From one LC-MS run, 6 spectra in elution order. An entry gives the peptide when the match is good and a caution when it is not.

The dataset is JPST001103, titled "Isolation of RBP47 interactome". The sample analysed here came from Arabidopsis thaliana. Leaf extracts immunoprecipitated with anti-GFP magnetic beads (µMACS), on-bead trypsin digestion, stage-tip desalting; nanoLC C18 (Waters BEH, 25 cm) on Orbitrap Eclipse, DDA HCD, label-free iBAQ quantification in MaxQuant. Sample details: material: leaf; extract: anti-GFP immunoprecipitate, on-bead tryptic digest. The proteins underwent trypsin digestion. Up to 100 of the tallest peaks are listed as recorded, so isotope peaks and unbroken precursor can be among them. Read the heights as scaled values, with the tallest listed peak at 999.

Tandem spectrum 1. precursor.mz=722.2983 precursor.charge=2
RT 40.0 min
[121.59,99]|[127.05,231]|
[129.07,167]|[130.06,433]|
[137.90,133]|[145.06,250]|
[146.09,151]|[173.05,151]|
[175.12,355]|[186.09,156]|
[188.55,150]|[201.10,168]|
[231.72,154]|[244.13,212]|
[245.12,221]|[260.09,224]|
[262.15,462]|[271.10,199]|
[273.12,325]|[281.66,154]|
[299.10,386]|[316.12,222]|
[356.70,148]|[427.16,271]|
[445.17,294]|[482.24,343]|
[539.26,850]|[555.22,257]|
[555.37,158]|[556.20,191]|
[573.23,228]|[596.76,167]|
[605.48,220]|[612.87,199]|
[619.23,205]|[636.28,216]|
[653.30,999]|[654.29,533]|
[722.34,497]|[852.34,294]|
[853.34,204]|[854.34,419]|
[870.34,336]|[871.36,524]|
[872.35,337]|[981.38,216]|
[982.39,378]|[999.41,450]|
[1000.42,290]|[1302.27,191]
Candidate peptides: {"GDSGQQW(diox)NGGYSR": "probable, 90%"}
PTMs: dioxidation on W7; Calculated mass: 1442.5811 Da; Bond coverage: 9 of 12; Measured neutral mass: 1442.582 Da
Fragment annotation: 653.30 = y6; 539.26 = y5; 871.36 = y7; 262.15 = y2; 999.41 = y8; 854.34 = y7-NH3; 299.10 = b4-H2O; 982.39 = y8-NH3; 175.12 = y1; 482.24 = y4; 872.35 = y7 isotope; 273.12 = int(SGQ); 445.17 = b5; 1000.42 = y8 isotope; 427.16 = b5-H2O; 555.22 = b6-H2O; 145.06 = a2; 573.23 = b6; 260.09 = b3; 245.12 = y2-NH3; 636.28 = y11 2+; 556.20 = b6-NH3; 186.09 = int(GQ); 173.05 = b2

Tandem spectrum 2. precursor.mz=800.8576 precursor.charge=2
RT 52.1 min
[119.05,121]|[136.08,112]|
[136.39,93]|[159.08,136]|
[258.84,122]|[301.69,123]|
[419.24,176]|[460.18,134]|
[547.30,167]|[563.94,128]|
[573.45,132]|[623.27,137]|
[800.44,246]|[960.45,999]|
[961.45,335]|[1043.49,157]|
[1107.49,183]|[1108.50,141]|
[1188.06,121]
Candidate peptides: {"YSGSVM(ox)PNSDQPFR": "probable, 90%"}
PTMs: oxidation on M6; Calculated mass: 1599.6988 Da; Bond coverage: 4 of 13; Measured neutral mass: 1599.701 Da; Cleavage: one end was not made by the enzyme
Fragment annotation: 960.45 = y8; 961.45 = y8 isotope; 1107.49 = y9; 419.24 = y3; 547.30 = y4; 1043.49 = y9-CH4SO; 136.08 = immonium Y

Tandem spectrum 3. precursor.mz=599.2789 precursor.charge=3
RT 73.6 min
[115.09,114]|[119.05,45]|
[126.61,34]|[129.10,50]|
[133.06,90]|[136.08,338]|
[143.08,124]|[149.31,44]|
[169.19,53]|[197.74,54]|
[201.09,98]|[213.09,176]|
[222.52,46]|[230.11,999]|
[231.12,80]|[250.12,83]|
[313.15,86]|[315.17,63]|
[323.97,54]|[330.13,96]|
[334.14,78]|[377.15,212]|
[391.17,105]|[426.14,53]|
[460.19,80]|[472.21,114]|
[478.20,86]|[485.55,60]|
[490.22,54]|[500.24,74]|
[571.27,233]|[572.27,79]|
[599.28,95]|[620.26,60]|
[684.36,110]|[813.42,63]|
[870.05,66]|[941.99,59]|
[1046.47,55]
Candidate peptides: {"AAAEEVLQNYSGSVM(ox)PN": "secure, 99%"}
PTMs: oxidation on M15; Calculated mass: 1794.8094 Da; Bond coverage: 8 of 16; Measured neutral mass: 1794.815 Da; Cleavage: one end was not made by the enzyme
Fragment annotation: 230.11 = y2; 136.08 = immonium Y; 571.27 = b6; 377.15 = y3; 213.09 = y2-NH3; 143.08 = b2; 115.09 = a2; 472.21 = b5; 684.36 = b7; 391.17 = int(GSVM(ox)); 201.09 = int(AE); 330.13 = int(AEE); 133.06 = y1; 313.15 = y3-CH4SO; 231.12 = y2 isotope; 572.27 = b6 isotope; 334.14 = int(SVM(ox)); 620.26 = y6

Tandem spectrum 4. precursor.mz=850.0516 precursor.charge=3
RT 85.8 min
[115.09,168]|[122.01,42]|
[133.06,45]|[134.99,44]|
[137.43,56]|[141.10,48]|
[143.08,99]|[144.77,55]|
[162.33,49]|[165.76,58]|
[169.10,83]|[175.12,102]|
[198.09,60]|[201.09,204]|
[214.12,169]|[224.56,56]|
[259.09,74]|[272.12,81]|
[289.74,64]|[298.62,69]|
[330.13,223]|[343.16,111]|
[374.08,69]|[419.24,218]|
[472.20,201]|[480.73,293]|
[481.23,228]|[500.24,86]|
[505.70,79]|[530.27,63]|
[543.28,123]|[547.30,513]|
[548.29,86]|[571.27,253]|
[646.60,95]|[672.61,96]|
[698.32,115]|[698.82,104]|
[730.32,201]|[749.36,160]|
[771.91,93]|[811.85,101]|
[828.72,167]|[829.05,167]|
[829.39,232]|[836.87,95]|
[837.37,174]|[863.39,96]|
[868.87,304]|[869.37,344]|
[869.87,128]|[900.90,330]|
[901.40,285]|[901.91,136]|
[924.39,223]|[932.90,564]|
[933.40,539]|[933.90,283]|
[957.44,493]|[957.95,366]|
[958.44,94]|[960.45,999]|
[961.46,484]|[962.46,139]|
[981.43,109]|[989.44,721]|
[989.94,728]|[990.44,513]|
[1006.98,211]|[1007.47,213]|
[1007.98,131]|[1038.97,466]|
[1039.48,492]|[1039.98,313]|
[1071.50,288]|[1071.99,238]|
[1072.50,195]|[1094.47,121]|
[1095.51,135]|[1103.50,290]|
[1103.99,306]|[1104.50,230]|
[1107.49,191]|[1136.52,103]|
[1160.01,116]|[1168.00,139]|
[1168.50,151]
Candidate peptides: unassigned
Measured neutral mass: 2547.133 Da

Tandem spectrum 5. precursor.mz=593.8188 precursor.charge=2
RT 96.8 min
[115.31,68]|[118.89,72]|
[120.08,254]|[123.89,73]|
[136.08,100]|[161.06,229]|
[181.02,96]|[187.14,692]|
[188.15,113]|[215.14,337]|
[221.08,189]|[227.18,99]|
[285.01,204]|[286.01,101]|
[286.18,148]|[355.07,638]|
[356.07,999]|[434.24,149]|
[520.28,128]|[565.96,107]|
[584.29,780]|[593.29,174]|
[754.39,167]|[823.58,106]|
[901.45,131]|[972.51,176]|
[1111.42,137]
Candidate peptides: {"TLAFGIPAIM(ox)H": "favoured, 80%", "anything else": "outside chance, 20%"}
Measured neutral mass: 1185.623 Da
Fragment annotation: 584.29 = y5; 187.14 = a2; 215.14 = b2; 120.08 = immonium F; 972.51 = y9; 754.39 = y7; 286.18 = b3; 901.45 = y8; 188.15 = a2 isotope

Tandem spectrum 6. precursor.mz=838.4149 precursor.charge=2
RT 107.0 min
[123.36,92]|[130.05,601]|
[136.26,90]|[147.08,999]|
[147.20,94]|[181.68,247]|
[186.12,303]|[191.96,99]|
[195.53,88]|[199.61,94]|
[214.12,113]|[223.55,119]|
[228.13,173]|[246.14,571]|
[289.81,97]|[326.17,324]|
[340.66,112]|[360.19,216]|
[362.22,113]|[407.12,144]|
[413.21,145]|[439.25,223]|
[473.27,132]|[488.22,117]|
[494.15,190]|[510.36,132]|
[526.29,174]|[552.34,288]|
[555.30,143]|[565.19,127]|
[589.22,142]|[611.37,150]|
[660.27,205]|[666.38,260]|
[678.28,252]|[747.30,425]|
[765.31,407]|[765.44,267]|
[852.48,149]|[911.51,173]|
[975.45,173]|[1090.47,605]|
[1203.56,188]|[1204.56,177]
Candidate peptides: {"ASM(ox)GSDLSPLDLINVQ": "secure, 99%"}
PTMs: oxidation on M3; Calculated mass: 1674.8135 Da; Bond coverage: 9 of 15; Measured neutral mass: 1674.815 Da; Cleavage: one end was not made by the enzyme
Fragment annotation: 147.08 = y1; 1090.47 = b11; 130.05 = y1-NH3; 246.14 = y2; 747.30 = b8-H2O; 765.31 = b8; 326.17 = int(PLD); 186.12 = int(NV-CO); 552.34 = int(PLDLI); 666.38 = int(PLDLIN); 678.28 = b7; 439.25 = int(PLDL); 360.19 = y3; 660.27 = b7-H2O; 1203.56 = b12; 1204.56 = b12 isotope; 911.51 = y8; 228.13 = y2-H2O; 975.45 = b10; 407.12 = int(M(ox)GSD); 473.27 = y4; 565.19 = b6; 214.12 = int(NV)